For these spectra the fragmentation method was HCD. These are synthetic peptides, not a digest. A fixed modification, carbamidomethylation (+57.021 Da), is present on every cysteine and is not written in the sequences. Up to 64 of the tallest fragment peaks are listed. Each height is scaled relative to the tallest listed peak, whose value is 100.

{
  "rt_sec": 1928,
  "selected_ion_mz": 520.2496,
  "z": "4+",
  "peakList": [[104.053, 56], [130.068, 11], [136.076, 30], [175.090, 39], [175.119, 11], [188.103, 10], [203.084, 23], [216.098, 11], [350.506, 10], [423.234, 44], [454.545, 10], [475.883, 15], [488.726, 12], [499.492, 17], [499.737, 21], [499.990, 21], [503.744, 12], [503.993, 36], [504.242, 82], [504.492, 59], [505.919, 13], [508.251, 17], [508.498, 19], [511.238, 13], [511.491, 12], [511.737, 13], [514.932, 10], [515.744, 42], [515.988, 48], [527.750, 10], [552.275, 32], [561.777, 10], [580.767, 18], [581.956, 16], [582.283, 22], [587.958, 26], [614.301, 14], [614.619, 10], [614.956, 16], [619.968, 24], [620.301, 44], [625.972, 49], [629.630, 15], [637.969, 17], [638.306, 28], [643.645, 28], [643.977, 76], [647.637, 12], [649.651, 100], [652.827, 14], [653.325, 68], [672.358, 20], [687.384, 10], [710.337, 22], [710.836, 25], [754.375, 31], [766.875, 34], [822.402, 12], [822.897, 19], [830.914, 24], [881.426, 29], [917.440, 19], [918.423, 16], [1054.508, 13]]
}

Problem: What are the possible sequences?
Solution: MANTQLDHLHYTTEFTR
Match confidence: almost certain
Next best: none found

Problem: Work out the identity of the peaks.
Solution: 104.053 -> imm M; 136.076 -> imm Y; 175.090 -> a2; 175.119 -> y1; 188.103 -> NT-CO internal; 203.084 -> b2; 216.098 -> NT internal; 423.234 -> y3; 475.883 -> b12+++; 503.744 -> b9-H2O++; 504.242 -> b9-NH3++; 515.744 -> prec-H2O++++; 515.988 -> prec-NH3++++; 527.750 -> y8++; 552.275 -> y4; 587.958 -> y14+++; 625.972 -> y15+++; 649.651 -> y16+++; 652.827 -> y10++; 653.325 -> y5; 710.337 -> y11++; 710.836 -> y11++ isotope; 754.375 -> y6; 766.875 -> y12++; 822.402 -> y13-NH3++; 822.897 -> y13-NH3++ isotope; 830.914 -> y13++; 881.426 -> y14++; 917.440 -> y7; 1054.508 -> y8

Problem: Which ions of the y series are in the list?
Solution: y1, y3, y4, y5, y6, y7, y8, y10, y11, y12, y13, y14, y15 and y16.